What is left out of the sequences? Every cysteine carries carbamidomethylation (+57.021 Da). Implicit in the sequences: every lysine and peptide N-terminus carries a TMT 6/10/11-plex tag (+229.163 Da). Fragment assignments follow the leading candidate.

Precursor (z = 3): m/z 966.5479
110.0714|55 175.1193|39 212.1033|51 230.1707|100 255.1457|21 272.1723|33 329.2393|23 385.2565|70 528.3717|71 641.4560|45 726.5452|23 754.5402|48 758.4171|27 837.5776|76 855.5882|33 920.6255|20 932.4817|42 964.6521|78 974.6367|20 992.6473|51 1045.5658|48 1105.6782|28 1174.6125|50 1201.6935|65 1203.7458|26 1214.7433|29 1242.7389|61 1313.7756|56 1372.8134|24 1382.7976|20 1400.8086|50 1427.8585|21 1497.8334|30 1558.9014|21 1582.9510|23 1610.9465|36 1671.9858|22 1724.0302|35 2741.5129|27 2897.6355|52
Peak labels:
  110.0714 Imm-H
  175.1193 y1
  230.1707 tag ion
  255.1457 y2-NH3
  272.1723 y2
  329.2393 b1
  385.2565 y3
  1105.6782 b6
  1174.6125 y10
  1214.7433 a7
  1242.7389 b7
  1313.7756 b8
  1372.8134 a9
  1382.7976 b9-H2O
  1400.8086 b9
  1582.9510 a11
  1610.9465 b11
  1724.0302 b12
  2897.6355 precursor
First choice: VTGNFKHASPILPITEFSDIPR
Est. probability: 99%
Not ruled out: none close
PTMs: only the fixed ones; Calculated monoisotopic mass: 2896.6217 Da; Precursor error: +0.1 ppm; Matched intensity: 49%; Bond coverage: 10 of 21; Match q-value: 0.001; Source protein: Lamina-associated polypeptide 2, isoforms beta/gamma (TMPO, P42167); Residues: 298-319; Organism: Homo sapiens; Neutral mass: 2896.622 Da

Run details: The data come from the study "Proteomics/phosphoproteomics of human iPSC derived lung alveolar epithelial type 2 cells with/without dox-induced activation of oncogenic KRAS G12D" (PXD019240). Sample origin: Homo sapiens. Sample details: strain: iPSC line with NKX2-1 GFP and SFTPC tdTomato reporters; material: iPSC-derived alveolar epithelial type 2 cells; genotype: doxycycline-inducible KRAS G12D in AAVS1; extract: whole proteome; tmt mix: doxycycline vs vehicle. Digested with trypsin. Instrument used: Q Exactive HF-X. Peaks come from MaxQuant's processed lists, in which most multiply charged fragments are given as 1+.